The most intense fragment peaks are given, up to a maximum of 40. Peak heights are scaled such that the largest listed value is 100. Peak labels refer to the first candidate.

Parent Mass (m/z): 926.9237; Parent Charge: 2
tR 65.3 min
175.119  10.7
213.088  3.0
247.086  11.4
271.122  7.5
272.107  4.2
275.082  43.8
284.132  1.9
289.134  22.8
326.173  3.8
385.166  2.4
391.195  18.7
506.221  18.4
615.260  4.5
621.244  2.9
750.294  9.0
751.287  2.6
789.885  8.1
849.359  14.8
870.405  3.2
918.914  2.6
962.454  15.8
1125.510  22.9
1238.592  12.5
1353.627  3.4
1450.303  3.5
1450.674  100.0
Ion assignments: y1+ = 175.12, y3+ = 391.20, y4+ = 506.22, y5+ = 621.24, y6+ = 750.29, y7+ = 849.36, y8+ = 962.45, y9+ = 1125.51, y10+ = 1238.59, y11+ = 1353.63, y12+ = 1450.67, y13++ = 789.89, b3+ = 275.08, b6+ = 615.26, b4-H2O+ = 385.17, a3+ = 247.09, int PD = 213.09, int C[+57.0215]K = 289.13, int PDL = 326.17
First choice: GGC[+57.0215]KPDLYLVEDDSER
ID confidence: 0.99
Mods: carbamidomethylation on C3
Chemical formula: C77H121N21O30S
Monoisotopic mass: 1851.8309 Da
Precursor mass error: +1.1 ppm
Intensity explained: 93%
Bonds covered: 12 of 15
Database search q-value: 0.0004
Protein match: Uncharacterized protein (THAPSDRAFT_24761, B8CBZ7)
Order not fixed by the main ion series: G1-C3, S14-E15

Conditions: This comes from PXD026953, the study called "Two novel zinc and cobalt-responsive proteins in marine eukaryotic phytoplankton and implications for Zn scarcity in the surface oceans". Sample conditions: organism: Thalassiosira pseudonana; strain: CCMP1335; material: whole cells; treatment: cobalt added (no zinc); time: log phase; medium: EDTA-buffered trace metal seawater medium. Digested with trypsin. The instrument was Q Exactive.